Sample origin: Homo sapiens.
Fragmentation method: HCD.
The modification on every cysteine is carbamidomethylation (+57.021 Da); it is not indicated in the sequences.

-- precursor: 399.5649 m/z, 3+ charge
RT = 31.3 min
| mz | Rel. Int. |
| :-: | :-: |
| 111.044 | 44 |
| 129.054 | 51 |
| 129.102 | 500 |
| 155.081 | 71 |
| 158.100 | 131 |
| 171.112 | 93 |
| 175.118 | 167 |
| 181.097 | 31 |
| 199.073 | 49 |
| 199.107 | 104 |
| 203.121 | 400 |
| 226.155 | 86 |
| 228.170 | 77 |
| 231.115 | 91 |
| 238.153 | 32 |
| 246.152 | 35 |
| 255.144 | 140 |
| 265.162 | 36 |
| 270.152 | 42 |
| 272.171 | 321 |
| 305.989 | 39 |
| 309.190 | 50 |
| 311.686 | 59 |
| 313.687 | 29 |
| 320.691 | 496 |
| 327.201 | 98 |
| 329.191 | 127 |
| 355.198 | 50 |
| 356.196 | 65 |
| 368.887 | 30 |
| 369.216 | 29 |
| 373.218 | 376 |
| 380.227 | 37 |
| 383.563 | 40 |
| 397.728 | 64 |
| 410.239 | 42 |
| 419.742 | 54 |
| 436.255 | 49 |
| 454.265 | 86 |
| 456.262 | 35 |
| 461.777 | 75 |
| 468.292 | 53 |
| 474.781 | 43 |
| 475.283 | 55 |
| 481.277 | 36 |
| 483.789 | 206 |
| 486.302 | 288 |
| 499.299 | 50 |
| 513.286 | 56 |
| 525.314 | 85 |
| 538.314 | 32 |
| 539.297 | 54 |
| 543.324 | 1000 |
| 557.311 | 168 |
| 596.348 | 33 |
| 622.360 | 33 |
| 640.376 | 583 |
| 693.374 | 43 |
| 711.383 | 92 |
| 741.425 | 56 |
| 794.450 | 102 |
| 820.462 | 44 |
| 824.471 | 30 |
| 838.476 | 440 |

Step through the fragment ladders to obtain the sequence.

The neutral mass is 1195.673 Da for the 3+ precursor at m/z 399.5649.

Starting from water plus a proton (19.018), the y series reads from the C-terminus:
y1 175.118: +156.100 = R
y2 272.171: +97.053 = P
y3 373.218: +101.047 = T
y4 486.302: +113.084 = L/I
y5 543.324: +57.022 = G
y6 640.376: +97.052 = P
y7 741.425: +101.049 = T
y8 838.476: +97.051 = P
From the last y ion to the whole peptide (MH+): 358.20 = residues not identified by this step

b-ion ladder, read starting at the N-terminus, from a single proton (1.007):
b2 231.115: +230.108 = a gap, perhaps E + T, or M + V
b4 456.262: +225.147 = a gap, perhaps K + P
b5 557.311: +101.049 = T
b7 711.383: +154.072 = a gap, perhaps G + P
b8 824.471: +113.088 = L/I
From the last b ion up to MH+ less water: 354.20 = residues not identified by this step

From b 231.115, y 838.476 and the neutral mass: 128.10 = K

Combined: [230.108 Da]KPTPGLTPR. These steps give only the mass of each gap. L = Leu or Ile.

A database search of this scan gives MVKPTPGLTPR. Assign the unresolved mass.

- MV: calculated 230.109, observed 230.108
Whole peptide: calculated 1195.675 Da, measured 1195.673.

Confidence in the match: high, 99%
Annotation:
y1 175.118
y2 272.171
y3 373.218
y4 486.302
y5 543.324
y6 640.376
y6²⁺ 320.691
y7 741.425
y8 838.476
y8²⁺ 419.742
y9²⁺ 483.789
b2 231.115
b4 456.262
b5 557.311
b7 711.383
b7²⁺ 356.196
b8 824.471
y2-NH3 255.144
y4-H2O 468.292
y5-H2O 525.314
y6-H2O 622.360
y6-H2O²⁺ 311.686
y8-H2O 820.462
y9-H2O²⁺ 474.781
b5-H2O 539.297
b5-H2O²⁺ 270.152
b7-H2O 693.374
a2 203.121
int(PG) 155.081
int(GL) 171.112
int(PT-H2O) 181.097
int(PT) 199.107
int(KP) 226.155
int(VK) 228.170
int(KPT-H2O) 309.190
int(KPT) 327.201